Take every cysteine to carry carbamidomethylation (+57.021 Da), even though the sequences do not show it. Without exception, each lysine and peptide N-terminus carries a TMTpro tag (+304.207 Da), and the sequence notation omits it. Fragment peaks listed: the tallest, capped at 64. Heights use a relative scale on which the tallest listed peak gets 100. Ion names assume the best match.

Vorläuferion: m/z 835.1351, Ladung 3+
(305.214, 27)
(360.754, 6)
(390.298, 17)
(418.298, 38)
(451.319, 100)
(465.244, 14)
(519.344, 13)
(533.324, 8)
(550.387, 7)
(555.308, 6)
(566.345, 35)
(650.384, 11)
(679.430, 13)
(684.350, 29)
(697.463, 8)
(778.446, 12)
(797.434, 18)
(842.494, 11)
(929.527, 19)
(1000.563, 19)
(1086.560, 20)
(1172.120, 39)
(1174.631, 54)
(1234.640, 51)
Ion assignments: 451.319 -> y1, 1234.640 -> b8, 418.298 -> b1, 566.345 -> y2, 305.214 -> tag ion, 1000.563 -> y6, 929.527 -> y5, 390.298 -> a1, 519.344 -> b2, 679.430 -> y3, 778.446 -> b4, 842.494 -> y4, 650.384 -> b3
Assignment: LTMQNLNDRLASYLDK (confidence 80%) / ITMQNLNDRLASYLDK (confidence 15%)
I/L variants: identical fragment masses.
Measured neutral mass: 2502.383 Da

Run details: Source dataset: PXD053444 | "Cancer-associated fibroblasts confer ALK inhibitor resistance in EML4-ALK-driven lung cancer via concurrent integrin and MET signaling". Material from Homo sapiens was analysed. The study asks how cancer-associated fibroblasts make EML4-ALK-driven non-small cell lung cancer cells resistant to ALK kinase inhibitors. Cell-type-specific labelling with amino acid precursors (CTAP) was combined with TMTpro 16-plex expression proteomics to compare cancer cells in monoculture and in coculture with fibroblasts, treated with vehicle (DMSO) or an ALK inhibitor, with 4 replicates each. All runs here are high-pH fractions of one multiplexed pool. Sample conditions: run type: fraction series; extract: whole proteome (no phospho-enrichment); tmt channels: vehicle (DMSO) or ALK inhibitor (AL1), monoculture or coculture with fibroblasts, 4 replicates each; fraction: 24. Proteolysis: trypsin. Acquired on Q Exactive.